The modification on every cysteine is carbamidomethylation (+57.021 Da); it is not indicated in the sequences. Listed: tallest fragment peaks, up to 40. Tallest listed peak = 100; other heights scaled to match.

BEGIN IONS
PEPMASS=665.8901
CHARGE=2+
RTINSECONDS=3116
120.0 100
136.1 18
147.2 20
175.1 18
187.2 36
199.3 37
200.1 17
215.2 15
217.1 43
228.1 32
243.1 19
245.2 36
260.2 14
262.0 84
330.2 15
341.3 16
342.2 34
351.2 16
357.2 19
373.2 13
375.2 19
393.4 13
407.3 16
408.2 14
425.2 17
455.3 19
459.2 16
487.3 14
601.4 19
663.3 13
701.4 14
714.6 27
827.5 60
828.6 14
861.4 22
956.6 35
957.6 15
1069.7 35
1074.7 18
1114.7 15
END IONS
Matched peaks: y1 +K = 147.2, y2 +I = 260.2, y3 +L = 373.2, y5 +NN = 601.4, y6 +L = 714.6, y7 +L = 827.5, y8 +E = 956.6, y9 +L = 1069.7, b2 +FN = 262.0, b3 +L = 375.2, y2-NH3 = 243.1, b2-NH3 = 245.2, b3-H2O = 357.2, b4-NH3 or y4 = 487.3, y7 13C = 828.6, y8 13C = 957.6
Call: FNLELLNNLIK
Certainty: near certain, 99%
Alternatives: none
Modified residues: none | Share of listed intensity explained: 44% | Protein: Bifunctional aspartokinase/homoserine dehydrogenase (thrA, P57290) | Order not shown by the fragments: F1-N2

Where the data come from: Taxon: Buchnera aphidicola str. APS (Acyrthosiphon pisum). Conditions of this sample: strain: APS (symbiont of Acyrthosiphon pisum); material: Buchnera cells isolated from pea aphids; host: Acyrthosiphon pisum line LSR1, 4th instar. Proteolysis was carried out with trypsin. Instrument: Orbitrap Fusion. MS2 resolution: low (0.5 m/z tolerance).